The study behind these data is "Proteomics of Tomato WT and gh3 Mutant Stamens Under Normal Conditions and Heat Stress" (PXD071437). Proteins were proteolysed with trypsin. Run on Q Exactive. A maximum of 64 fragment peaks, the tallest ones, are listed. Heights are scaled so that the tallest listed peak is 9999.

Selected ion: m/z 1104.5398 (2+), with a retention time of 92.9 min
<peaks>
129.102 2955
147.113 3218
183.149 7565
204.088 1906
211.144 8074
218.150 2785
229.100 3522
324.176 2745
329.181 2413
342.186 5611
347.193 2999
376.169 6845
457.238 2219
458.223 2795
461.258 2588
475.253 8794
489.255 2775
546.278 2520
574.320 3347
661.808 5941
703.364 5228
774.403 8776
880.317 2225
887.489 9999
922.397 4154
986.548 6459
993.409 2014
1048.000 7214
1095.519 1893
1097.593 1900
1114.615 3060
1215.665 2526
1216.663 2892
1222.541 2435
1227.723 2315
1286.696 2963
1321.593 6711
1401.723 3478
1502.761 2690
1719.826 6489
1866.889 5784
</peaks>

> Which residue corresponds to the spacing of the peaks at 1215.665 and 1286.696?
Observed difference: 71.031. Matching residue: alanine (A). Residue mass: 71.037.

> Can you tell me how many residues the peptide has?
Number of residues: 20.

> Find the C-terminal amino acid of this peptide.
K, lysine.

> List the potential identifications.
LPMFGC[Carbamidomethyl]TDATQVLAEVQEAK (99%)

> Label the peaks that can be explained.
y1 +K at 147.11 | y2 +A at 218.15 | y3 +E at 347.19 | y4 +Q at 475.25 | y5 +V at 574.32 | y6 +E at 703.36 | y7 +A at 774.40 | y8 +L at 887.49 | y9 +V at 986.55 | y10 +Q at 1114.62 | y11 +T at 1215.67 | y12 +A at 1286.70 | y13 +D at 1401.72 | y14 +T at 1502.76 | y16 +GC[Carbamidomethyl] at 1719.83 | y17 +F at 1866.89 | y19++ +PM at 1048.00 | b2 +LP at 211.14 | b3 +M at 342.19 | b4 +F at 489.26 | b5 +G at 546.28 | b9 at 993.41 | b11 +TQ at 1222.54 | b12 +V at 1321.59 | y1-H2O at 129.10 | y3-H2O at 329.18 | y4-H2O at 457.24 | y4-NH3 at 458.22 | y10-NH3 at 1097.59 | b3-H2O at 324.18 | a2 at 183.15 | a4 at 461.26 | int. PM at 229.10 | int. PMF at 376.17 | y11 iso1 at 1216.66

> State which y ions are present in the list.
y1, y2, y3, y4, y5, y6, y7, y8, y9, y10, y11, y12, y13, y14, y16, y17 and y19.